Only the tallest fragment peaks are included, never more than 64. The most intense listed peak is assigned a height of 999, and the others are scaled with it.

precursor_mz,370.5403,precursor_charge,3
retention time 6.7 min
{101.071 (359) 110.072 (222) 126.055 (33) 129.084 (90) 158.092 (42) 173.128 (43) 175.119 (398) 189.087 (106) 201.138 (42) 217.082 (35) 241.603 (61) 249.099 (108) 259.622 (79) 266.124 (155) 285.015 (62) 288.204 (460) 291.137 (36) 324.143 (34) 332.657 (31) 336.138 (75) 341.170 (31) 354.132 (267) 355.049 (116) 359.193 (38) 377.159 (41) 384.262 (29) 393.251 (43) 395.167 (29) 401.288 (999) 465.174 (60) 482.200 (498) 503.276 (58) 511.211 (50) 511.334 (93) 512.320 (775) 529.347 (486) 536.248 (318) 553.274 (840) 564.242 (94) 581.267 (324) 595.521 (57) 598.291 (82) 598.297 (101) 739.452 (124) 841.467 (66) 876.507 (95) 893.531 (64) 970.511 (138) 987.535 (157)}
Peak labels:
  175.119 y1+ +R
  288.204 y2+ +I
  401.288 y3+ +L
  529.347 y4+ +Q
  893.531 y7+ +HQV
  217.082 b2+ +SE
  482.200 b4+ +HQ
  241.603 b4++
  581.267 b5+ +V
  291.137 b5++
  158.092 y1-NH3+
  384.262 y3-NH3+
  511.334 y4-H2O+
  512.320 y4-NH3+
  739.452 y6-NH3+
  876.507 y7-NH3+
  503.276 y8-NH3++
  465.174 b4-NH3+
  564.242 b5-NH3+
  189.087 a2+
  553.274 a5+
  266.124 internal HQ
  377.159 internal EHQ-H2O
  395.167 internal EHQ
  101.071 Imm-Q
  110.072 Imm-H
ID: SEHQVQLIR
Confidence: secure, 99%
Other candidates: -
Calculated monoisotopic mass: 1108.5989 Da
Bond coverage: 6 of 8
Order not fixed by the main ion series: S1-E2, H3-Q4

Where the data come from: The digesting enzyme was trypsin.